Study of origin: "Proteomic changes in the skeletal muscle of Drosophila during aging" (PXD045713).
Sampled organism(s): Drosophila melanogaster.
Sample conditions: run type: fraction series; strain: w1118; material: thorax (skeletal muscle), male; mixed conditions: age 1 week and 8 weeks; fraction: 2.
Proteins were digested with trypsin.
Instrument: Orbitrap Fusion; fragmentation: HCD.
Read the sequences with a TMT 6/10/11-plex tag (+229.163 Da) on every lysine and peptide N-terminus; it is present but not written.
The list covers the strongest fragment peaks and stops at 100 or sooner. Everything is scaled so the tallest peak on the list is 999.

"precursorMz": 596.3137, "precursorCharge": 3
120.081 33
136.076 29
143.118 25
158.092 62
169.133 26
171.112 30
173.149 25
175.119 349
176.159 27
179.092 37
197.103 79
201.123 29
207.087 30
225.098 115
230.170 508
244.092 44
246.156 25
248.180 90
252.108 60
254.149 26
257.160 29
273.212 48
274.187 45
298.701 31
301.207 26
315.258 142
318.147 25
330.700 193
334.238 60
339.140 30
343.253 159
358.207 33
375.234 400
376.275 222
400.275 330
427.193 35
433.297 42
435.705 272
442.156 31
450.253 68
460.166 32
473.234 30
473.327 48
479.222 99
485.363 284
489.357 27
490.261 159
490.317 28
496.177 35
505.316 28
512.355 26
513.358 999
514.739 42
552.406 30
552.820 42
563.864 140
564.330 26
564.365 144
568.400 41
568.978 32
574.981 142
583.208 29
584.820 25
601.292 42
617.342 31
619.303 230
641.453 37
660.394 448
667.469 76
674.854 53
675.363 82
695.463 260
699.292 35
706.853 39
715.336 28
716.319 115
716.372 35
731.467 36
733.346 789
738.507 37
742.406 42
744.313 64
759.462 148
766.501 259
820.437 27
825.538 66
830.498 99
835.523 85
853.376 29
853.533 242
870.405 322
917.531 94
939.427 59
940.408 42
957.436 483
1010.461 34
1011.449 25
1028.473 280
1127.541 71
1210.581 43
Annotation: {"GI-CO internal": 143.118, "y(1)-NH3": 158.092, "GI internal": 171.112, "y(1)": 175.119, "SH-CO internal": 197.103, "TV internal": 201.123, "SH-H2O internal": 207.087, "SH internal": 225.098, "tag ion": 230.170, "NE internal": 244.092, "HN internal": 252.108, "y(2)-NH3": 257.160, "y(2)": 274.187, "a(1)": 315.258, "GIM[Oxidation] internal": 318.147, "SHN internal": 339.140, "b(1)": 343.253, "y(3)-NH3": 358.207, "y(3)": 375.234, "b(2)": 400.275, "y(7)-NH3++": 427.193, "y(7)++": 435.705, "NEDT internal": 460.166, "y(4)-NH3": 473.234, "y(8)++": 479.222, "a(3)": 485.363, "y(4)": 490.261, "HNED internal": 496.177, "b(3)": 513.358, "y(9)++": 514.739, "precursor-CH4SO+++": 574.981, "b(9)++": 584.820, "y(5)-H2O": 601.292, "y(5)": 619.303, "b(4)": 660.394, "b(5)-CH4SO": 695.463, "b(11)++": 706.853, "y(6)-H2O": 715.336, "y(6)-NH3": 716.319, "a(5)": 731.467, "y(6)": 733.346, "b(5)": 759.462, "b(6)-CH4SO": 766.501, "b(6)": 830.498, "y(7)-NH3": 853.376, "b(7)-CH4SO": 853.533, "y(7)": 870.405, "b(7)": 917.531, "y(8)-H2O": 939.427, "y(8)-NH3": 940.408, "y(8)": 957.436, "y(9)-H2O": 1010.461, "y(9)-NH3": 1011.449, "y(9)": 1028.473, "y(10)": 1127.541, "y(11)-CH4SO": 1210.581}
Interpretation: IGIM[Oxidation]VASHNEDTVR (very strong, 99%)
Modified residues: oxidation on M4
Molecular formula: C72[13C]4H128N21[15N]O25S
Monoisotopic mass: 1785.9246 Da
Precursor error: -3.0 ppm
Matched intensity: 79%
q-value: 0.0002
Precursor neutral mass: 1785.919 Da